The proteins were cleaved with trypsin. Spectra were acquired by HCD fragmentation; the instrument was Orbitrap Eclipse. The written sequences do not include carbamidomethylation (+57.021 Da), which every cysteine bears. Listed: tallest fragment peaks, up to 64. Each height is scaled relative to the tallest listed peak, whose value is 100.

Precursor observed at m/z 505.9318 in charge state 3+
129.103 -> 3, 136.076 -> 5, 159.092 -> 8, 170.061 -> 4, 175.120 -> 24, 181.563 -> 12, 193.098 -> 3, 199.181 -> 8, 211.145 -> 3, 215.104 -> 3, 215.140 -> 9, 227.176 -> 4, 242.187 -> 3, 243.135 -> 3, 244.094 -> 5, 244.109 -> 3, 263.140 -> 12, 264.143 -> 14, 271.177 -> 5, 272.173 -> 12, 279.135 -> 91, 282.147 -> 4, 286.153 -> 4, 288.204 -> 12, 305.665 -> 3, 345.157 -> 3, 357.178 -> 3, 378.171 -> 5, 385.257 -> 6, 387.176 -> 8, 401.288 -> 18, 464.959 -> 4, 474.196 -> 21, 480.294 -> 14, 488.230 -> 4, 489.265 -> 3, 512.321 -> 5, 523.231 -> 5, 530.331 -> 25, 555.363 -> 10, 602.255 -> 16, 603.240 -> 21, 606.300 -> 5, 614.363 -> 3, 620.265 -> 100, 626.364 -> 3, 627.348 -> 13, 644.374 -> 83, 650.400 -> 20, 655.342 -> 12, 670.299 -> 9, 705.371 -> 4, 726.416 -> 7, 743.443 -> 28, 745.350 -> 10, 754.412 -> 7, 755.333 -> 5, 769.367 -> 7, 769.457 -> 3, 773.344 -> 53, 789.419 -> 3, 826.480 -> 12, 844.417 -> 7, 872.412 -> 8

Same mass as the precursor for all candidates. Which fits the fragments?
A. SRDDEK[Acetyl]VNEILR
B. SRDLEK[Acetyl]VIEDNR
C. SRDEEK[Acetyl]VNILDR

Answer: A

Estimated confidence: confident
Assignments: y1 175.120; IL-CO internal 199.181; EI-CO internal 215.140; IL internal 227.176; EI internal 243.135; NE internal 244.094; y2-NH3 271.177; y2 288.204; NEI internal 357.178; b6-H2O^2 378.171; b6^2 387.176; y3 401.288; b4 474.196; y4-H2O 512.321; y4 530.331; b5 603.240; y5-H2O 626.364; y5-NH3 627.348; y5 644.374; y6-NH3 726.416; y6 743.443; a6 745.350; b6-H2O 755.333; b6 773.344; a7 844.417; b7 872.412